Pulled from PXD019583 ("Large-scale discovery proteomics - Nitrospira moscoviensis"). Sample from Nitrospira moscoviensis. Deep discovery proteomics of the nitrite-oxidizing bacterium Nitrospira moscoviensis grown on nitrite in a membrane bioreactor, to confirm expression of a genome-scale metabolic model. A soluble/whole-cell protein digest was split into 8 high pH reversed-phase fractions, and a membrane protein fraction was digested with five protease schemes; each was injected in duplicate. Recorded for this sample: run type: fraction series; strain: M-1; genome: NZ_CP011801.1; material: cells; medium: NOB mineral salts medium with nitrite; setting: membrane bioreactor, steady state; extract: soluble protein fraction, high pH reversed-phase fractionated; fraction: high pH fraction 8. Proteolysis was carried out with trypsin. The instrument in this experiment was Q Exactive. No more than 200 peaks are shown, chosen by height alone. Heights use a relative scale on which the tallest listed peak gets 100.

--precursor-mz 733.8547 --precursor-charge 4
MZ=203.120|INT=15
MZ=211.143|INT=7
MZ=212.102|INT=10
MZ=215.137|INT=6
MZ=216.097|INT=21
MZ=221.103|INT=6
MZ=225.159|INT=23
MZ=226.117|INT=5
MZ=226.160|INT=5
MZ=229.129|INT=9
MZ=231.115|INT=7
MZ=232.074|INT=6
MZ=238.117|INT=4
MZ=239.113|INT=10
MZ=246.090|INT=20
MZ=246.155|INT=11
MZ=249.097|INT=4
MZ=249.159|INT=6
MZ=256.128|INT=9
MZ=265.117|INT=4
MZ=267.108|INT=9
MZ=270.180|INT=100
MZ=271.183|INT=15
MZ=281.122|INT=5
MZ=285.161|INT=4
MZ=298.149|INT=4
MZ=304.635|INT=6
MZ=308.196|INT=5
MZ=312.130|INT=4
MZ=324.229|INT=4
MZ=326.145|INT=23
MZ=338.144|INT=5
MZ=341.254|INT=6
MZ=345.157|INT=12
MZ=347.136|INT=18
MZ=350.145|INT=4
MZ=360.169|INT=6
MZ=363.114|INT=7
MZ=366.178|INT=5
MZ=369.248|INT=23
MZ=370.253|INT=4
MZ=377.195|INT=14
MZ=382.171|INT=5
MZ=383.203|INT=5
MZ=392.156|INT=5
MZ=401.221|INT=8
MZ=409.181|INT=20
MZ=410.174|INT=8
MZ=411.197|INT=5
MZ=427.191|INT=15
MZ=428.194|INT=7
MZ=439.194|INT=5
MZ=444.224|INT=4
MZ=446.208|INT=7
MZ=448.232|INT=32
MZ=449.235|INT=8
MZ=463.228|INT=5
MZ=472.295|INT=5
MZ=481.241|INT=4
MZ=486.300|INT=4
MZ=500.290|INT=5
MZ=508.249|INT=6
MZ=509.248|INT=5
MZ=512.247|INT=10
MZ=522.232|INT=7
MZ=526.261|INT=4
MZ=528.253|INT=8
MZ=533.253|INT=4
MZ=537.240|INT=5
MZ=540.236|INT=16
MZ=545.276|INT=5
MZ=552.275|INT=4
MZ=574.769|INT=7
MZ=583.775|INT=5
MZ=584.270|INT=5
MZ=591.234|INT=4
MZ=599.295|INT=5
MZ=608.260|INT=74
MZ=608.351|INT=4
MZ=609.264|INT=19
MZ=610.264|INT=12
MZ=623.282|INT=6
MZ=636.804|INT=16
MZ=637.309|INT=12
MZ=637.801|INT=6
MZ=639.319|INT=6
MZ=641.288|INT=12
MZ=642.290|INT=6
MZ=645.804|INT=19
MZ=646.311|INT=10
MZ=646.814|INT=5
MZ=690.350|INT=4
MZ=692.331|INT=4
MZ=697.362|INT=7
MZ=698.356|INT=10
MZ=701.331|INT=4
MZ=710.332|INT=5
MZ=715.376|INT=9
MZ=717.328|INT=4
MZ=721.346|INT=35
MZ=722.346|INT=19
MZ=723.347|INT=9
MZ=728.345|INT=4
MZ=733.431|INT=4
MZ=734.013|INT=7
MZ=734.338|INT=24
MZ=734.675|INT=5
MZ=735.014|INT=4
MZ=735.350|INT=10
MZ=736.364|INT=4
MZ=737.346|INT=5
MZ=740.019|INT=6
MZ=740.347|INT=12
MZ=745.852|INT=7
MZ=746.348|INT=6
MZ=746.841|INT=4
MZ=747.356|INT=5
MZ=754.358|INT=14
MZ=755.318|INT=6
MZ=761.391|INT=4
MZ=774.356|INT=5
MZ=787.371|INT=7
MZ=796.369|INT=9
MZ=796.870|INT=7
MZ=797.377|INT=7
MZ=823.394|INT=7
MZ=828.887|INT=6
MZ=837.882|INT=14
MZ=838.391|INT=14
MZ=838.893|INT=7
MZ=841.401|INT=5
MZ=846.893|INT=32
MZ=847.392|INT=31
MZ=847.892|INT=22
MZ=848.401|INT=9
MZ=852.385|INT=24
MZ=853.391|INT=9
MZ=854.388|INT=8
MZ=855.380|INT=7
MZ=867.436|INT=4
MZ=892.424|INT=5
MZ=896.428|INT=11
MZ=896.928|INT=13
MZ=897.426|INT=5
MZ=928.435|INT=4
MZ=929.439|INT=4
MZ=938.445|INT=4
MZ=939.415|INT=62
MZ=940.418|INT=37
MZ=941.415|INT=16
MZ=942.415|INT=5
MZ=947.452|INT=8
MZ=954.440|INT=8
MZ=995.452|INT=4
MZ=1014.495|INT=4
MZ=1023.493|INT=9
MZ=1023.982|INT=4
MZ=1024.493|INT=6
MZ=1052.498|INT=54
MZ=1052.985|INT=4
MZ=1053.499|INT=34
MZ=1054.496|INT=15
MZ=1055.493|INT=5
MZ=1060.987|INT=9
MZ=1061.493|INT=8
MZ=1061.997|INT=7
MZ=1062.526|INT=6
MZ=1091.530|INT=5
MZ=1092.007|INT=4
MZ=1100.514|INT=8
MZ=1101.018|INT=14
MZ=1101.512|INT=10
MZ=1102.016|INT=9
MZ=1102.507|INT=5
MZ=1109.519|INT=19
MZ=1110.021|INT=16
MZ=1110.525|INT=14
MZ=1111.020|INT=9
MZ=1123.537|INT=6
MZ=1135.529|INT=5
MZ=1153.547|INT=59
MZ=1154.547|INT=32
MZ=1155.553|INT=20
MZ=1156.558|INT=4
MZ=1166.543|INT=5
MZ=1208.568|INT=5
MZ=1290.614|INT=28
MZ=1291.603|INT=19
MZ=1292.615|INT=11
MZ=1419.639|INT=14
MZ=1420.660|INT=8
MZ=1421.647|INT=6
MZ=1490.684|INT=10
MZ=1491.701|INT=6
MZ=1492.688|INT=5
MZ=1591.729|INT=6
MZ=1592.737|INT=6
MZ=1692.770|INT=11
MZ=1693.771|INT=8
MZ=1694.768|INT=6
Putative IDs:
1. GIVVMNTPGGNTVTTAEHTLSMIC[Carbamidomethyl]AMAR - 0.99
Elemental formula: C121H206N36O40S4 | Calculated monoisotopic mass: 2931.4075 Da | Precursor error: -6.1 ppm | Share of listed intensity explained: 73% | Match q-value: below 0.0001 | Protein: D-3-phosphoglycerate dehydrogenase (serA, A0A0K2GHQ9) | Residues: 90-117 | Observed mass: 2931.390 Da | Order not fixed by the main ion series: G1-V3, N6-T7, G9-T12, A27-R28
Peak annotations: y2 = 246.155 | y3 = 377.195 | y4 = 448.232 | y5 = 608.260 | y5^2+ = 304.635 | y6 = 721.346 | y7 = 852.385 | y8 = 939.415 | y9 = 1052.498 | y10 = 1153.547 | y11 = 1290.614 | y11^2+ = 645.804 | y12 = 1419.639 | y12^2+ = 710.332 | y13 = 1490.684 | y13^2+ = 745.852 | y14 = 1591.729 | y14^2+ = 796.369 | y15 = 1692.770 | y15^2+ = 846.893 | y16^2+ = 896.428 | y20^2+ = 1060.987 | y21^2+ = 1109.519 | y21^3+ = 740.019 | b3 = 270.180 | b4 = 369.248 | b5 = 500.290 | b7 = 715.376 | y2-17 = 229.129 | y3-17 = 360.169 | y5-17 = 591.234 | y10-18 = 1135.529 | y11-18^2+ = 636.804 | y14-18^2+ = 787.371 | y15-18^2+ = 837.882 | y17-17^2+ = 938.445 | y18-17^2+ = 995.452 | y21-18^2+ = 1100.514 | b7-18 = 697.362 | b7-17 = 698.356 | b11-17 = 1023.493 | a4 = 341.254 | a5 = 472.295 | int VM-28 = 203.120 | int PGG = 212.102 | int TL = 215.137 | int NT = 216.097 | int HT-18 = 221.103 | int VM = 231.115 | int C[Carbamidomethyl]A = 232.074 | int TPG-18 = 238.117 | int HT = 239.113 | int MN = 246.090 | int EH-18 = 249.097 | int TPG = 256.128 | int EH = 267.108 | int PGGN = 326.145 | int AEH = 338.144 | int VMN = 345.157 | int MNT = 347.136 | int C[Carbamidomethyl]AM = 363.114 | int PGGNT = 427.191 | int TAEH = 439.194 | int VVMN = 444.224 | int VMNT = 446.208 | int EHTL = 481.241 | int PGGNTV = 526.261 | b3 M+1 = 271.183 | b4 M+1 = 370.253 | int PGGNT M+1 = 428.194 | y4 M+1 = 449.235 | y5 M+1 = 609.264 | y5 M+2 = 610.264 | y11-18^2+ M+1 = 637.309 | y11^2+ M+1 = 646.311 | y11^2+ M+2 = 646.814 | y6 M+1 = 722.346 | y6 M+2 = 723.347 | y21^3+ M+1 = 740.347 | y13^2+ M+1 = 746.348 | y14^2+ M+1 = 796.870 | y14^2+ M+2 = 797.377 | y15^2+ M+1 = 847.392 | y15^2+ M+2 = 847.892 | y15^2+ M+3 = 848.401 | y7 M+1 = 853.391 | y7 M+2 = 854.388 | y16^2+ M+1 = 896.928 | y16^2+ M+2 = 897.426 | y8 M+1 = 940.418 | y8 M+2 = 941.415 | y8 M+3 = 942.415 | b11-17 M+1 = 1024.493 | y9 M+1 = 1053.499 | y9 M+2 = 1054.496 | y9 M+3 = 1055.493 | y20^2+ M+1 = 1061.493 | y20^2+ M+2 = 1061.997 | y21-18^2+ M+1 = 1101.018 | y21-18^2+ M+2 = 1101.512 | y21-18^2+ M+3 = 1102.016 | y21^2+ M+1 = 1110.021 | y21^2+ M+2 = 1110.525 | y21^2+ M+3 = 1111.020 | y10 M+1 = 1154.547 | y10 M+2 = 1155.553 | y10 M+3 = 1156.558 | y14 M+1 = 1592.737 | y15 M+1 = 1693.771 | y15 M+2 = 1694.768